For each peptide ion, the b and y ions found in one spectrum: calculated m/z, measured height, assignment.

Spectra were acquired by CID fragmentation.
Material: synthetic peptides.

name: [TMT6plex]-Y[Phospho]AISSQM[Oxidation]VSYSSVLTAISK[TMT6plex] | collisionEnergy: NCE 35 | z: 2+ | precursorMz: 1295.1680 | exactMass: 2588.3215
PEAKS
(1942.91 20) <b15+>
(1933.02 230) <y16+>
(1845.98 110) <y15+>
(1841.86 160) <b14+>
(1758.95 100) <y14+>
(1728.78 130) <b13+>
(1630.89 220) <y13+>
(1629.71 90) <b12+>
(1542.67 70) <b11+>
(1483.86 250) <y12+>
(1455.64 50) <b10+>
(1384.79 889) <y11+>
(1297.76 60) <y10+>
(1205.55 999) <b8+>
(1134.69 739) <y9+>
(1106.48 270) <b7+>
(1059.07 140) <y18++>
(1047.66 460) <y8+>
(1023.55 80) <y17++>
(967.01 70) <y16++>
(960.63 320) <y7+>
(959.44 410) <b6+>
(923.50 130) <y15++>
(879.98 110) <y14++>
(861.56 719) <y6+>
(831.39 40) <b5+>
(748.48 460) <y5+>
(744.35 180) <b4+>
(742.43 50) <y12++>
(692.90 20) <y11++>
(657.32 390) <b3+>
(647.43 440) <y4+>
(576.39 400) <y3+>
(567.85 20) <y9++>
(544.24 190) <b2+>
(473.20 190) <b1+>
(463.31 559) <y2+>
(376.28 160) <y1+>
$$$$

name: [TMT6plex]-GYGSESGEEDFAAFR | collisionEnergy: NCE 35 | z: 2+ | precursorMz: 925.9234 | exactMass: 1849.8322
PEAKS
(1676.73 90) <b14+>
(1564.66 50) <y14+>
(1529.66 100) <b13+>
(1458.62 100) <b12+>
(1401.59 130) <y13+>
(1387.59 70) <b11+>
(1344.57 40) <y12+>
(1257.54 40) <y11+>
(1240.52 949) <b10+>
(1128.50 230) <y10+>
(1125.49 160) <b9+>
(1041.46 80) <y9+>
(996.45 180) <b8+>
(984.44 20) <y8+>
(867.40 60) <b7+>
(855.40 130) <y7+>
(810.38 90) <b6+>
(782.83 20) <y14++>
(726.36 150) <y6+>
(723.35 240) <b5+>
(611.33 999) <y5+>
(594.31 110) <b4+>
(507.28 50) <b3+>
(464.26 30) <y4+>
(450.26 70) <b2+>
(393.22 20) <y3+>
(322.19 10) <y2+>
(287.19 30) <b1+>
$$$$

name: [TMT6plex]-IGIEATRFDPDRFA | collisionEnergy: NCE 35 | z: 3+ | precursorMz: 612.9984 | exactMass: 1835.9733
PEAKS
(867.40 60) <y7+>
(814.49 50) <b6+>
(747.87 120) <y13++>
(722.89 619) <b11++>
(720.33 70) <y6+>
(719.36 20) <y12++>
(713.44 140) <b5+>
(665.37 30) <b10++>
(642.40 360) <b4+>
(616.85 390) <b9++>
(605.30 999) <y5+>
(598.30 250) <y10++>
(562.78 50) <y9++>
(559.33 90) <b8++>
(513.36 160) <b3+>
(512.25 40) <y8++>
(508.25 30) <y4+>
(485.80 200) <b7++>
(400.28 60) <b2+>
(393.22 330) <y3+>
(343.25 80) <b1+>
(303.16 10) <y5++>
(237.12 20) <y2+>
$$$$

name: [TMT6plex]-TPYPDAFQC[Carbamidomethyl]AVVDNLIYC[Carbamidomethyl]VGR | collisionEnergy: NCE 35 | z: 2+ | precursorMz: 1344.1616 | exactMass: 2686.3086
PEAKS
(1999.94 20) <y17+>
(1920.94 30) <b15+>
(1884.91 490) <y16+>
(1813.87 110) <y15+>
(1807.85 30) <b14+>
(1693.81 350) <b13+>
(1666.80 110) <y14+>
(1578.78 100) <b12+>
(1538.75 200) <y13+>
(1479.71 140) <b11+>
(1380.65 90) <b10+>
(1378.71 160) <y12+>
(1309.61 70) <b9+>
(1307.68 150) <y11+>
(1208.61 330) <y10+>
(1179.06 210) <y20++>
(1149.58 130) <b8+>
(1130.53 20) <y19++>
(1109.54 280) <y9+>
(1049.00 50) <y18++>
(1021.52 90) <b7+>
(994.51 999) <y8+>
(942.96 10) <y16++>
(880.47 60) <y7+>
(874.45 80) <b6+>
(803.41 470) <b5+>
(767.39 90) <y6+>
(654.30 150) <y5+>
(591.33 150) <b3+>
(491.24 40) <y4+>
$$$$

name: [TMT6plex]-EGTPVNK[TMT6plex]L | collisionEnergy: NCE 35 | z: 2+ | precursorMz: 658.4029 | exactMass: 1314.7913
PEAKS
(957.59 330) <y7+>
(900.57 80) <y6+>
(827.45 100) <b6+>
(799.52 999) <y5+>
(713.40 130) <b5+>
(702.47 40) <y4+>
(614.33 30) <b4+>
(603.40 230) <y3+>
(592.86 579) <b7++>
(517.28 609) <b3+>
(489.36 380) <y2+>
(416.23 150) <b2+>
(400.27 10) <y5++>
(359.21 250) <b1+>
$$$$

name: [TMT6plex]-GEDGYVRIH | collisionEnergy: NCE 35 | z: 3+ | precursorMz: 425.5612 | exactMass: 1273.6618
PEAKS
(751.35 180) <b5+>
(687.39 50) <y5+>
(588.28 500) <b4+>
(560.30 939) <b8++>
(531.26 509) <b3+>
(524.33 549) <y4+>
(503.76 250) <b7++>
(494.75 10) <y8++>
(372.71 999) <y6++>
(344.20 190) <y5++>
(287.19 10) <b1+>
(269.16 70) <y2+>
(262.67 190) <y4++>
(156.08 250) <y1+>
$$$$

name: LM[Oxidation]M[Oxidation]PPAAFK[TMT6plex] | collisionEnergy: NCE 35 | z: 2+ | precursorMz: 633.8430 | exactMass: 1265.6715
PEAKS
(1006.56 160) <y7+>
(891.41 80) <b8+>
(859.52 669) <y6+>
(762.47 130) <y5+>
(744.34 120) <b7+>
(673.30 90) <b6+>
(665.42 30) <y4+>
(602.27 999) <b5+>
(594.38 190) <y3+>
(577.30 100) <y8++>
(523.34 210) <y2+>
(505.21 70) <b4+>
(503.78 529) <y7++>
(430.27 250) <y6++>
(408.16 200) <b3+>
(381.74 80) <y5++>
(376.28 390) <y1+>
(261.13 150) <b2+>
$$$$

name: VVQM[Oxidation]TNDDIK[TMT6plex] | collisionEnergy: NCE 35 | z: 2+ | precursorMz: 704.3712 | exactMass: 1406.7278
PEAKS
(1209.60 20) <y8+>
(1081.54 220) <y7+>
(1032.47 260) <b9+>
(934.50 270) <y6+>
(919.38 100) <b8+>
(833.46 290) <y5+>
(804.36 60) <b7+>
(719.41 170) <y4+>
(689.33 60) <b6+>
(654.84 150) <y9++>
(605.30 999) <y8++>
(604.39 200) <y3+>
(575.29 80) <b5+>
(541.27 50) <y7++>
(489.36 200) <y2+>
(474.24 100) <b4+>
(467.76 10) <y6++>
(376.28 779) <y1+>
(327.20 70) <b3+>
(199.14 10) <b2+>
$$$$

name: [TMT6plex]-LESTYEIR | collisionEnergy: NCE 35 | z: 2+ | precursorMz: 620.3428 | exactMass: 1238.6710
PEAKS
(1065.57 120) <b7+>
(952.48 999) <b6+>
(897.43 120) <y7+>
(823.44 140) <b5+>
(768.39 140) <y6+>
(681.36 20) <y5+>
(660.38 90) <b4+>
(580.31 20) <y4+>
(559.33 30) <b3+>
(472.30 120) <b2+>
(343.25 60) <b1+>
(288.20 589) <y2+>
(175.12 20) <y1+>
$$$$

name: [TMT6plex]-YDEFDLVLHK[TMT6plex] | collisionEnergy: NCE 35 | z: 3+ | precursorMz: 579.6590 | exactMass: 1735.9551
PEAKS
(1224.64 170) <b8+>
(1111.55 300) <b7+>
(1012.48 410) <b6+>
(899.40 639) <b5+>
(784.37 30) <b4+>
(725.49 80) <y4+>
(681.35 160) <b9++>
(672.87 10) <y9++>
(637.30 110) <b3+>
(626.42 509) <y3+>
(615.36 70) <y8++>
(550.84 60) <y7++>
(513.33 999) <y2+>
(508.26 70) <b2+>
(477.30 10) <y6++>
(419.79 290) <y5++>
(393.23 10) <b1+>
(376.28 579) <y1+>
(363.25 70) <y4++>
(313.71 310) <y3++>
(257.17 410) <y2++>
$$$$

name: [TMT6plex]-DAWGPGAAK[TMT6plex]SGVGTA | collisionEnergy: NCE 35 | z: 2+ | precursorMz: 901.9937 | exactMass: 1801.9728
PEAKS
(1555.86 30) <b12+>
(1458.79 440) <y14+>
(1456.79 20) <b11+>
(1399.77 40) <b10+>
(1387.75 250) <y13+>
(1312.74 80) <b9+>
(1201.67 939) <y12+>
(1144.65 729) <y11+>
(1047.60 80) <y10+>
(990.58 110) <y9+>
(955.48 210) <b8+>
(919.54 250) <y8+>
(884.45 440) <b7+>
(857.47 729) <b14++>
(848.50 569) <y7+>
(813.41 210) <b6+>
(806.95 609) <b13++>
(778.44 999) <b12++>
(756.39 60) <b5+>
(729.90 300) <y14++>
(728.90 470) <b11++>
(700.39 360) <b10++>
(694.38 30) <y13++>
(659.34 629) <b4+>
(656.87 529) <b9++>
(602.31 659) <b3+>
(601.34 90) <y12++>
(572.83 50) <y11++>
(491.25 20) <y6+>
(416.23 460) <b2+>
(345.20 529) <b1+>
$$$$

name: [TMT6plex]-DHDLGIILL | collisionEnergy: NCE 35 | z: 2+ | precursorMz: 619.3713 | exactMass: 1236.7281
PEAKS
(993.56 80) <b7+>
(880.47 160) <b6+>
(767.39 30) <b5+>
(710.37 30) <b4+>
(597.28 20) <b3+>
(553.82 659) <b8++>
(497.28 999) <b7++>
(440.74 480) <b6++>
(384.20 100) <b5++>
(358.27 20) <y3+>
(245.19 30) <y2+>
$$$$

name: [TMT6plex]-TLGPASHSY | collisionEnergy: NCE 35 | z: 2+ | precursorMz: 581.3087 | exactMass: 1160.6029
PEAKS
(893.50 80) <b7+>
(831.40 20) <y8+>
(756.45 470) <b6+>
(718.32 30) <y7+>
(669.41 240) <b5+>
(661.29 20) <y6+>
(501.32 70) <b3+>
(493.20 50) <y4+>
(490.77 999) <b8++>
(447.26 380) <b7++>
(444.30 40) <b2+>
(416.20 10) <y8++>
(406.17 80) <y3+>
(331.22 20) <b1+>
(269.11 40) <y2+>
$$$$